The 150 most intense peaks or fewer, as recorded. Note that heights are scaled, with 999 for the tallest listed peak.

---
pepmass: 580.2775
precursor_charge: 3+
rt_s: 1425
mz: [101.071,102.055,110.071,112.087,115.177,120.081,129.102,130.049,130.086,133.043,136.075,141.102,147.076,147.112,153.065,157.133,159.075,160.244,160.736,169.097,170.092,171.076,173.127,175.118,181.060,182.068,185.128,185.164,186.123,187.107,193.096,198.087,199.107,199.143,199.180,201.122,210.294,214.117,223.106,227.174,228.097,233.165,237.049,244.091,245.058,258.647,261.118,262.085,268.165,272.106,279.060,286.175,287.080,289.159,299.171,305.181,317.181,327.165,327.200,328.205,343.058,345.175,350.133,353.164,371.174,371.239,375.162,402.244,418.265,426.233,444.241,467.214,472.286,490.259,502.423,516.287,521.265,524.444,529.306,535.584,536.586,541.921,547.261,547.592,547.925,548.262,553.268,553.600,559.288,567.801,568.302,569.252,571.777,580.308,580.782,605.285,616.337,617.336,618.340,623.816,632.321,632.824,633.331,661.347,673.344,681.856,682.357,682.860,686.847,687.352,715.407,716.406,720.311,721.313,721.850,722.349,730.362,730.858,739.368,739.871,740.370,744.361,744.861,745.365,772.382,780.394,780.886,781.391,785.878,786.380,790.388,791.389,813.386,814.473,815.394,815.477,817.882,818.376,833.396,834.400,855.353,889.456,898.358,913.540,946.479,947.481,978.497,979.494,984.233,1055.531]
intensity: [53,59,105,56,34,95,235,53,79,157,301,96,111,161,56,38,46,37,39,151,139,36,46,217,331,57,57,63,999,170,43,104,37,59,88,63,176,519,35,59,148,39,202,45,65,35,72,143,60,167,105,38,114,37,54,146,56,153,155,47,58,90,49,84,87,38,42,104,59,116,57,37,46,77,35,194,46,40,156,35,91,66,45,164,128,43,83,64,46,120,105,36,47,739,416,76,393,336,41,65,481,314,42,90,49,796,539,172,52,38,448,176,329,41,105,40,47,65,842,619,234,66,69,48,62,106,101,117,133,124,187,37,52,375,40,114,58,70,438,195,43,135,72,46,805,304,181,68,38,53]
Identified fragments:
mz,ion
739.368,y12(2+)
681.856,y11(2+)
739.871,y12(2+) iso1
682.357,y11(2+) iso1
632.321,y10(2+)
632.824,y10(2+) iso1
136.075,immonium Y
740.370,y12(2+) iso2
175.118,y1
516.287,y4
978.497,y8
682.860,y11(2+) iso2
262.085,b2
567.801,y9(2+)
780.394,y6
568.302,y9(2+) iso1
402.244,y3
198.087,b2-CH4SO
979.494,y8 iso1
245.058,b2-NH3
730.858,y12-NH3(2+)
102.055,immonium E
112.087,immonium R-NH3
673.344,y11-NH3(2+)
730.362,y12-H2O(2+)
559.288,y9-NH3(2+)
633.331,y10(2+) iso2
289.159,y2
258.647,y4(2+)
Best match: NM(ox)DVERPTYTNLNR - 99%
Molecular formula: C71H115N23O26S
Calculated monoisotopic mass: 1737.8104 Da
Mass error: +0.1 ppm
Matched intensity: 29%
Backbone bonds with an ion: 10 of 13
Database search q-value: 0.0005
Measured neutral mass: 1737.811 Da
Looks chimeric with: ASSVVVSGTPVR (2+, m/z 579.83): b2 159.075, b4 345.175, y3 371.239, b5 444.241, y4 472.286, y5 529.306, y6 616.337, y7 715.407, y8 814.473, y9 913.540

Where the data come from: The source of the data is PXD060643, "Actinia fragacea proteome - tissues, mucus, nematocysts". The specimen is from Actinia fragacea. The proteins had been digested by trypsin. MS used: Q Exactive HF.